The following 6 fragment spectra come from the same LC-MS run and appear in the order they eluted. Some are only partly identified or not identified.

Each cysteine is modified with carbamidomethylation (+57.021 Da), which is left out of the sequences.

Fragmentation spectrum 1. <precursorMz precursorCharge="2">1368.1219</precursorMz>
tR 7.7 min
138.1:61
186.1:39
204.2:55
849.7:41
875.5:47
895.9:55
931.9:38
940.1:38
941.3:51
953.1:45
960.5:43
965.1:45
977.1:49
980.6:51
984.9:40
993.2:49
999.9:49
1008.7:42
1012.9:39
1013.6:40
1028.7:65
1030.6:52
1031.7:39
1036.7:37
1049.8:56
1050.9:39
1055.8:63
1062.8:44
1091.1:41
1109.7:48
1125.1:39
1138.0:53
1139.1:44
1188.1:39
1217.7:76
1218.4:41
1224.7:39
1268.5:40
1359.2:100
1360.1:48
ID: GKDSYETSQLDDQSAETHSHKQSR isolated at M+1
Probability correct: 55%
Fragment ions: y8+ at 980.6, y21++ at 1217.7, b2+ at 186.1, b11+ at 1224.7, y9+ or b10+ at 1109.7

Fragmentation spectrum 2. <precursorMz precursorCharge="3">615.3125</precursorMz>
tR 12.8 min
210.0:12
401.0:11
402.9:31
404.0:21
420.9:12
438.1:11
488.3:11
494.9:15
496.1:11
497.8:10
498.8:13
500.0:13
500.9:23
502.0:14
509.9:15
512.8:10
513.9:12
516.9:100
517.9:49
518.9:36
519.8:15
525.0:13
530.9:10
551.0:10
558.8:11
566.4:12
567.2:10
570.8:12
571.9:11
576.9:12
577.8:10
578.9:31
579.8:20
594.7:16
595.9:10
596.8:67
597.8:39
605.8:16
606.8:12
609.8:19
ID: TRKPVEEYANCHLAR
Probability correct: 40%
Fragment ions: b7++ at 420.9, b10++ at 594.7

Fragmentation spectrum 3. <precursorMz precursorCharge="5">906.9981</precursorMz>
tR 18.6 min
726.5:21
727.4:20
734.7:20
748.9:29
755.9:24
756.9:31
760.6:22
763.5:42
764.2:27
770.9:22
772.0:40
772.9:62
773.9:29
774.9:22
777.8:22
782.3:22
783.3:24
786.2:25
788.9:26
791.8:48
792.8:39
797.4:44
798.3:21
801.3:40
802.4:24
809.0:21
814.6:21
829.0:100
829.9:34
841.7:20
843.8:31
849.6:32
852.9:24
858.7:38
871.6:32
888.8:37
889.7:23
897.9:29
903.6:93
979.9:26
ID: unidentified

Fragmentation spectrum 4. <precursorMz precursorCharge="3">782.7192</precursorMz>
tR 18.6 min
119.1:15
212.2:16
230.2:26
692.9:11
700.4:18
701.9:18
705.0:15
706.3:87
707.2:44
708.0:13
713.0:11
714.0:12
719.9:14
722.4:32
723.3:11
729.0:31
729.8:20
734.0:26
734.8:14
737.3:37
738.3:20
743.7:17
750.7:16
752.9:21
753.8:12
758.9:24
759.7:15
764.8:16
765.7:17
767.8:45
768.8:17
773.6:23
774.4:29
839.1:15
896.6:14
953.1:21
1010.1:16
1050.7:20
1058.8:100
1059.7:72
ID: TQPN[Deamidated]LDNCPFHDQPHLKRK
Probability correct: 55%
Other candidates: TQPNLDN[Deamidated]CPFHDQPHLKRK (15%)
Localization is not certain.
Fragment ions for the leading candidate: y11++ at 701.9, y13++ at 839.1, y14++ at 896.6, y15++ at 953.1, y17++ at 1058.8, y17+++ at 706.3, b2+ at 230.2, y11-H2O++ at 692.9, b2-H2O+ at 212.2

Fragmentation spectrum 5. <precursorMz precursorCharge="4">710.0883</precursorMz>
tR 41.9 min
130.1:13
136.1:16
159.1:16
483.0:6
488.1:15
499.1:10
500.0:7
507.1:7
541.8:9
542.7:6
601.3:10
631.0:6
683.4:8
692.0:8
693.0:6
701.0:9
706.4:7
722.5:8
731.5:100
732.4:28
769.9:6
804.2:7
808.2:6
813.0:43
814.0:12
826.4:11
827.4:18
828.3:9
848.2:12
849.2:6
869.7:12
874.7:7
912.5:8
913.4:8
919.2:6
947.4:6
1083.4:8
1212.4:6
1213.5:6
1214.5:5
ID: ERADEPQWSLYPSDSQVSEEVKTR isolated at M+1
Probability correct: 35%
Other candidates: ERADEPQ[Deamidated]WSLYPSDSQVSEEVKTR (35%); ERADEPQWSLYPSDSQ[Deamidated]VSEEVKTR (10%)
Fragment ions for the leading candidate: y7+ at 848.2, y8+ at 947.4, y13++ at 731.5, y13+++ at 488.1, y14++ at 813.0, y15++ at 869.7, y16++ at 913.4, y21+++ at 827.4, b5+ at 601.3, b7+ at 826.4, b8++ at 507.1, b10+ at 1212.4, y13-H2O++ at 722.5, b7-H2O+ at 808.2, imm(Y) at 136.1, imm(W) at 159.1, y7+ isotope at 849.2

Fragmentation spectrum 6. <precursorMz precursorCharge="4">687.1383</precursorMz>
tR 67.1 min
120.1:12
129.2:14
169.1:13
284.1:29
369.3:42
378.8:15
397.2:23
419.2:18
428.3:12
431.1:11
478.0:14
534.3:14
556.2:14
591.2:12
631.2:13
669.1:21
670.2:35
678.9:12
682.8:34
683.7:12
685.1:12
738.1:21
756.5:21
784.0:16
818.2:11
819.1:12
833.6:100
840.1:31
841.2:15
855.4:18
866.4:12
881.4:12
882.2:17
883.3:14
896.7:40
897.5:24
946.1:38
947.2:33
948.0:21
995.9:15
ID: none found

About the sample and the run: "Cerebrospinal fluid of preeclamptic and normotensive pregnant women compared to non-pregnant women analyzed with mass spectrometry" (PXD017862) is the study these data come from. The sample is from Homo sapiens. CSF (1 mL) taken before anesthetic administration, centrifuged within one hour, stored at -80 °C; label-free LC-MS/MS on an Orbitrap Fusion Lumos. Sample details: material: cerebrospinal fluid. Enzyme: trypsin. Instrument used: Orbitrap Fusion Lumos. Fragmentation used: HCD. Fragment tolerance: 0.5 m/z.